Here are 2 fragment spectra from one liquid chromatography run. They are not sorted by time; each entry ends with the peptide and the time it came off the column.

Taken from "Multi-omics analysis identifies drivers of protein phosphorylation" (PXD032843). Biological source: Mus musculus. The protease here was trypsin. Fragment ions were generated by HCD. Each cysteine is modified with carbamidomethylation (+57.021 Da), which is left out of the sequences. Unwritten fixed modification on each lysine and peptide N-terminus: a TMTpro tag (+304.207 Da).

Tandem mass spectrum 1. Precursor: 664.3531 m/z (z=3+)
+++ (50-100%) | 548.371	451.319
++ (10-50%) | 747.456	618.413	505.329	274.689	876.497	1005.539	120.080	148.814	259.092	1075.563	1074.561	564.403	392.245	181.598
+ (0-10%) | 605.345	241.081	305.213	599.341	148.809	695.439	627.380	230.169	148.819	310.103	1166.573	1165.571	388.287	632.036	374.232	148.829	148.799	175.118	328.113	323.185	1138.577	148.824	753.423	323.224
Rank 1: SILEEECMFPK (0.99)
Interpreted peaks: 120.08 imm. F | 241.08 internal EE-18 | 259.09 internal EE | 274.69 y2^2 | 305.21 tag ion | 392.25 b1 | 451.32 y1 | 505.33 b2 | 548.37 y2 | 618.41 b3 | 695.44 y3 | 747.46 b4 | 876.50 b5 | 1005.54 b6 | 1165.57 b7 | 1166.57 b7 M+1
Elution time: 95.2 minutes

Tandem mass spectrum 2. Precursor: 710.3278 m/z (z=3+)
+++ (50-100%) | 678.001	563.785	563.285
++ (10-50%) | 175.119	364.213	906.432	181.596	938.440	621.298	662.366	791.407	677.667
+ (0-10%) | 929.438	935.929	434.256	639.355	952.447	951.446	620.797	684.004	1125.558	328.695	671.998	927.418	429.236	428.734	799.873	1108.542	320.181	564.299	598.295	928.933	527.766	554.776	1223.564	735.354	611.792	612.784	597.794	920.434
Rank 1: EEVEDAS[+79.9663]EEAPLRDR (0.99)
Interpreted peaks: 175.12 y1 | 320.18 y5-17^2 | 328.70 y5^2 | 364.21 y6^2 | 428.73 y7^2 | 429.24 y7^2 M+1 | 434.26 b1 | 527.77 y9-98^2 | 563.29 y10-98^2 | 563.79 y10-98^2 M+1 | 620.80 y11-98^2 | 639.36 y5-17 | 662.37 b3 | 677.67 prec-98^3 | 791.41 b4 | 906.43 b5 | 1125.56 y10-98
Elution time: 33.3 minutes